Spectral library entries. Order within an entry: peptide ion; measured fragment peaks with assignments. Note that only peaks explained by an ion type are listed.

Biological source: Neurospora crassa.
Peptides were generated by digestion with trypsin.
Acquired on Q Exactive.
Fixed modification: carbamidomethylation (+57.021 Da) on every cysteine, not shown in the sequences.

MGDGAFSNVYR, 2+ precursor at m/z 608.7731
104.054   1.00 Imm-M
120.081   0.45 Imm-F
136.076   0.35 Imm-Y
158.093   0.19 y1-NH3
175.119   0.90 y1
189.070   0.17 b2
230.078   0.13 int GDG
244.093   0.11 int DGA
301.114   0.11 int GDGA
304.097   0.13 b3
321.157   0.16 y2-NH3
338.182   0.14 y2
551.297   0.17 y4
638.328   0.62 y5
785.396   0.85 y6
856.430   0.24 y7
913.456   0.56 y8
1028.488   0.17 y9
1085.498   0.41 y10
Match probability: 99%

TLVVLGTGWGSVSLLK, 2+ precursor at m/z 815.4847
129.103   0.09 y1-H2O
130.087   0.06 y1-NH3
143.118   0.04 int LG-CO
147.113   0.10 y1
159.092   0.10 Imm-W
171.113   0.03 int LG
171.150   0.11 int VV-CO
185.166   0.13 int LV-CO
187.145   0.50 a2
199.144   0.11 int VV
201.124   0.06 int SL
213.161   0.12 int LV
215.140   1.00 b2
260.197   0.07 y2
296.198   0.10 b3-H2O
312.229   0.03 int LVV
314.208   0.66 b3
371.229   0.04 int VLGT
373.282   0.04 y3
385.281   0.04 a4
395.267   0.04 b4-H2O
413.278   0.13 b4
460.314   0.17 y4
559.381   0.05 y5
646.415   0.05 y6
703.435   0.13 y7
889.514   0.06 y8
946.537   0.10 y9
1047.575   0.05 y10
1086.590   0.05 y11-H2O
1104.610   0.20 y11
1217.701   0.10 y12
Match probability: 99%